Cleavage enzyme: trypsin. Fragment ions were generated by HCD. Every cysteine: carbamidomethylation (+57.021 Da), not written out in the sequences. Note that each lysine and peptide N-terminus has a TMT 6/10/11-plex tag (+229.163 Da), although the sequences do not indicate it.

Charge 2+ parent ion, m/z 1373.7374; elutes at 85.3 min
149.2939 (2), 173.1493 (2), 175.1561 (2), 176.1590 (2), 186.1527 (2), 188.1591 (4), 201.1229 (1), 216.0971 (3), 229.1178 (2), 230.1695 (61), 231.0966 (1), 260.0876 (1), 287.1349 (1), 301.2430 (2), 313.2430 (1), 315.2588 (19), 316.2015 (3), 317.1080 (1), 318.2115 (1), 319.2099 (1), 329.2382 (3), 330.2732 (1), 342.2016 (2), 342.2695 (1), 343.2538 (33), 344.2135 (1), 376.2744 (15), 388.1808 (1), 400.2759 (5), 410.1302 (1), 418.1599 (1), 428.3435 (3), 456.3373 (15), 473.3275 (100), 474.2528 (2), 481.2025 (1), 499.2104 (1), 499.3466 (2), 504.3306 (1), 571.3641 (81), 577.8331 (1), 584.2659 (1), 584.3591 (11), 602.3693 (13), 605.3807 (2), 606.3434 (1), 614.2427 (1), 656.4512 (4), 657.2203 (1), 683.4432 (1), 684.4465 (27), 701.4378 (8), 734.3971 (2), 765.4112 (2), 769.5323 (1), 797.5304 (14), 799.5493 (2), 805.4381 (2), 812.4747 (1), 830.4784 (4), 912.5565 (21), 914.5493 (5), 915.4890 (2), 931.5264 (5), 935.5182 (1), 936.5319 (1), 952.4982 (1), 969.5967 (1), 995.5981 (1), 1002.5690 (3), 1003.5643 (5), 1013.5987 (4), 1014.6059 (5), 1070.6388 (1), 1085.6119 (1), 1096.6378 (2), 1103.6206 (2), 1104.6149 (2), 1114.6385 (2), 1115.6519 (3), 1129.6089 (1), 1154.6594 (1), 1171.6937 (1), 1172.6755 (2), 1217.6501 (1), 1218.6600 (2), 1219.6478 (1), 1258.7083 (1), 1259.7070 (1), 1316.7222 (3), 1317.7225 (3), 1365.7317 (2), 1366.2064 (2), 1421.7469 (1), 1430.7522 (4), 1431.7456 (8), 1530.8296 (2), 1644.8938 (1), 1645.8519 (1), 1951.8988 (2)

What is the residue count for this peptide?
It contains 22 residues.

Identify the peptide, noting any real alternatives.
IIDIIDTTGSGDVNTATEVEPK, probability 99%

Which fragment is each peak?
376.2744 y1
473.3275 y2
602.3693 y3
701.4378 y4
830.4784 y5
931.5264 y6
1002.5690 y7
1103.6206 y8
1217.6501 y9
1316.7222 y10
1431.7456 y11
343.2538 b1
456.3373 b2
571.3641 b3
684.4465 b4
797.5304 b5
912.5565 b6
1013.5987 b7
1258.7083 b10
1430.7522 b12
584.3591 y3-18
812.4747 y5-18
995.5981 b7-18
1096.6378 b8-18
315.2588 a1
428.3435 a2
656.4512 a4
769.5323 a5
201.1229 int(ID-28)
216.0971 int(NT)
229.1178 int(ID)
231.0966 int(TE)
260.0876 int(SGD)
287.1349 int(NTA)
317.1080 int(GSGD)
342.2016 int(IDI)
388.1808 int(NTAT)
230.1695 cleaved tag
1014.6059 b7 13C
1104.6149 y8 13C
1259.7070 b10 13C
1317.7225 y10 13C

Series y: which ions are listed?
y1, y2, y3, y4, y5, y6, y7, y8, y9, y10 and y11.

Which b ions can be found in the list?
b1, b2, b3, b4, b5, b6, b7, b10 and b12.